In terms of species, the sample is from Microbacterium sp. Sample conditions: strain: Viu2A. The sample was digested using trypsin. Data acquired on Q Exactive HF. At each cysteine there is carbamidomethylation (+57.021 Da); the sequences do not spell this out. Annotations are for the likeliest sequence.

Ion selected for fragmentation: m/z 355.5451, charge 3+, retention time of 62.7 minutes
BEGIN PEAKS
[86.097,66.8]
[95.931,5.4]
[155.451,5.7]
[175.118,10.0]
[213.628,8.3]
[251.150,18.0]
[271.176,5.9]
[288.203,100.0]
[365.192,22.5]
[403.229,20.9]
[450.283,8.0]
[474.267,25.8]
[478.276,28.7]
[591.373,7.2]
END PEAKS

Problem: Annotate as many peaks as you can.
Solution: 86.10 [immonium L/I], 175.12 [y1], 251.15 [b2], 271.18 [y2-NH3], 288.20 [y2], 365.19 [b4], 403.23 [y3], 450.28 [a5], 474.27 [y4], 478.28 [b5]

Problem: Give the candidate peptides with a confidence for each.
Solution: IHGGLLADLR - 99%

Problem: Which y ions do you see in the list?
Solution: y1, y2, y3 and y4.

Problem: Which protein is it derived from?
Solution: Bifunctional phosphoribosylaminoimidazolecarboxamide formyltransferase/IMP cyclohydrolase (purH, A0ACD4B8Z2, Microbacterium maritypicum), residues 87 to 96.

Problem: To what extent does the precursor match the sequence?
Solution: From the calculated m/z, 355.5452, an error of -0.3 ppm follows.